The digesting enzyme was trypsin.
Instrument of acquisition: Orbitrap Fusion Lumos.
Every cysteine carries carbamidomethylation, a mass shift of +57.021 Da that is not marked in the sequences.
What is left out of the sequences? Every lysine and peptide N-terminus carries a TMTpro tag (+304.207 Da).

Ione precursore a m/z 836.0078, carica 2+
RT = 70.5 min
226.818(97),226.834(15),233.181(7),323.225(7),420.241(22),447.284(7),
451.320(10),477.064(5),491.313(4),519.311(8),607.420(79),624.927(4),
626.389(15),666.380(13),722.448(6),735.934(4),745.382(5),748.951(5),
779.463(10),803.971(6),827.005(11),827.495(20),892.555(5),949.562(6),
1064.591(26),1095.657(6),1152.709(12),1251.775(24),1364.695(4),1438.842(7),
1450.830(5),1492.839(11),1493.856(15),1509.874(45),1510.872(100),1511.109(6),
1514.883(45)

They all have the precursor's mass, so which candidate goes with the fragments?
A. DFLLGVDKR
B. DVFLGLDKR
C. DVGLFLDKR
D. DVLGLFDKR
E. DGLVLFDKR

B

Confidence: near certain
Identified fragments:
607.420,y2+
722.448,y3+
892.555,y5+
1152.709,y7+
1251.775,y8+
626.389,y8++
420.241,b1+
519.311,b2+
666.380,b3+
779.463,b4+
949.562,b6+
1064.591,b7+
748.951,b8++
491.313,a2+
827.005,precursor-H2O++
827.495,precursor-NH3++